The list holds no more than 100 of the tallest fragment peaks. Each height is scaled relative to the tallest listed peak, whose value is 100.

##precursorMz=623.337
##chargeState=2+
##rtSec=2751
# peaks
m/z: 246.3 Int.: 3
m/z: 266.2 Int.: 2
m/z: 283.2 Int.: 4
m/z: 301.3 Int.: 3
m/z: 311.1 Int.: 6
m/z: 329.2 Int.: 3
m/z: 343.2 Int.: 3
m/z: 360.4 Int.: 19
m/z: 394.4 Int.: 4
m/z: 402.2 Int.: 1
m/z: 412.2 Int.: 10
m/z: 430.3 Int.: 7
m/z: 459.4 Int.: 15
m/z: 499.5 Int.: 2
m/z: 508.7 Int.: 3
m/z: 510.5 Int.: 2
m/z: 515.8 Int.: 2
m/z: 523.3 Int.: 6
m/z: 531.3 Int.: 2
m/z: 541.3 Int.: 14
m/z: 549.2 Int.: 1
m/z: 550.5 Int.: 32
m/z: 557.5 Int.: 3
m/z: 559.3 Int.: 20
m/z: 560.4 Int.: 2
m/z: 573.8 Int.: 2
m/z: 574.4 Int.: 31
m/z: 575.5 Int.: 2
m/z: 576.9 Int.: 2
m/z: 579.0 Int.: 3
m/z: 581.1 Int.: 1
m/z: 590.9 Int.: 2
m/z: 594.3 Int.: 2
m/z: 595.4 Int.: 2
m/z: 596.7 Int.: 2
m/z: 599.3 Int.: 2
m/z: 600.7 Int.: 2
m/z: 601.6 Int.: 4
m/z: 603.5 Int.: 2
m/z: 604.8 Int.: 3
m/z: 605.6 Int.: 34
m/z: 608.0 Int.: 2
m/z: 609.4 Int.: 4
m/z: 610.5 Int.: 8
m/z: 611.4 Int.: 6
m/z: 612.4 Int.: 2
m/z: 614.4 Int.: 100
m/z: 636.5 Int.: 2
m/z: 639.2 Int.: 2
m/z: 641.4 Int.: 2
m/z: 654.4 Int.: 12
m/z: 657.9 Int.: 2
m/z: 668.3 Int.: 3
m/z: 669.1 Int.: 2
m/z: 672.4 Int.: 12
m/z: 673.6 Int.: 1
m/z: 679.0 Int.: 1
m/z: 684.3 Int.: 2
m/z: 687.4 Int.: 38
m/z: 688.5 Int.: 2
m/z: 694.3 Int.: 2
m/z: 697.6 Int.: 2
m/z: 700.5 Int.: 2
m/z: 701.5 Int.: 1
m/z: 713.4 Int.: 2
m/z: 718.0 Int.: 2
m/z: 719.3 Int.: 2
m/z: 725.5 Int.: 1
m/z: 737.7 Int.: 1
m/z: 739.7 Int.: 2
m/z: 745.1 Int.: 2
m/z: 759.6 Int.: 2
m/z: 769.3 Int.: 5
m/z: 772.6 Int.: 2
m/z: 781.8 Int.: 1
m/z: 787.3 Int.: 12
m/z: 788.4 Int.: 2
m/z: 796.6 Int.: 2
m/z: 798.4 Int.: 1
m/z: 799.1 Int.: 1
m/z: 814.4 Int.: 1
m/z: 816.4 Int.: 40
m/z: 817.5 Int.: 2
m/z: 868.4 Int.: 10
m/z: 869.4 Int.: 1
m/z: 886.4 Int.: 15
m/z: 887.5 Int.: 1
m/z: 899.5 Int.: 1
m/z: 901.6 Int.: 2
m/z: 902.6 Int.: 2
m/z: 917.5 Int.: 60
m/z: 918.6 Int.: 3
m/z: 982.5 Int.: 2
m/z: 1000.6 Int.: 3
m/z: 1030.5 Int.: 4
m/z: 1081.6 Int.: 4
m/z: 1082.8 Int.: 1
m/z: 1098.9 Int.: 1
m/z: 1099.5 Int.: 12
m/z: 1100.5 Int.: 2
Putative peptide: AGSLTELDVNVK (confidence 0.99)
PTMs: none; Elemental formula: C53H92N14O20; Calculated mass: 1244.6612 Da; Bonds covered: 9 of 11; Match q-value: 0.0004
Annotation: precursor-H2O 2+ (614.4) | y8 (917.5) | y7 (816.4) | y6 (687.4) | y10-H2O 2+ (550.5) | y5 (574.4) | b6 (559.3) | y3 (360.4) | y4 or y8 2+ (459.4) | b9 (886.4) | b6-H2O (541.3) | b7 (672.4) | b7-H2O (654.4) | b11 (1099.5) | b8 (787.3) | b9-H2O (868.4) | b5-H2O (412.2) | b5 (430.3) | b4-H2O (311.1) | b8-H2O (769.3) | b11-H2O (1081.6) | y9 (1030.5) | b4 (329.2) | b10 (1000.6) | y8 M+1 (918.6) | y3-NH3 (343.2) | y2 (246.3) | y7 M+1 (817.5) | b8 M+1 (788.4) | y6 M+1 (688.5) | b6 M+1 (560.4) | b10-H2O (982.5) | a6 (531.3) | y5 M+1 (575.5) | y9 2+ (515.8) | b11 M+1 (1100.5) | b9-H2O M+1 (869.4) | b11-H2O M+1 (1082.8) | b9 M+1 (887.5)

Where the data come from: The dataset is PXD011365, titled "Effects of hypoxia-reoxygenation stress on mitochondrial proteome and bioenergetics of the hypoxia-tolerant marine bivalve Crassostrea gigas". The sample analysed here came from Magallana gigas. Experimental condition: material: gill mitochondria. Enzyme: trypsin. Fragmentation technique: CID. Fragment masses are of low resolution, good to about 0.5 m/z.